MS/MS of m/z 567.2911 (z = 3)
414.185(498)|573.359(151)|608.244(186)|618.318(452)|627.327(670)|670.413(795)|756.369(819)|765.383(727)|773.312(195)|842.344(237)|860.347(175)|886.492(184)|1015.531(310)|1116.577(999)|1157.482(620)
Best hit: GIEFHTEESPEAIIK (prob. 99%)
Monoisotopic mass: 1698.8465 Da
Error: +2.9 ppm
Matched intensity: 73%
Cleavages seen: 7 of 14
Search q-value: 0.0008
Fragment ions: 573.359 is y5; 618.318 is y11-H2O++; 627.327 is y11++; 670.413 is y6; 756.369 is y13-H2O++; 765.383 is y13++; 886.492 is y8; 1015.531 is y9; 1116.577 is y10

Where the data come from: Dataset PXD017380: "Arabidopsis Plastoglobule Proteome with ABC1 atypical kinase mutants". The origin of the sample is Arabidopsis thaliana. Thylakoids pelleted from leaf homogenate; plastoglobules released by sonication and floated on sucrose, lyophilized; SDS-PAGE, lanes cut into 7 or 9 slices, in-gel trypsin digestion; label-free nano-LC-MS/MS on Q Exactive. The sample: strain: Col-0; time: 2.5 weeks growth; medium: soil, 16 hour photoperiod. Digestion of the proteins employed trypsin. Instrument used: Q Exactive.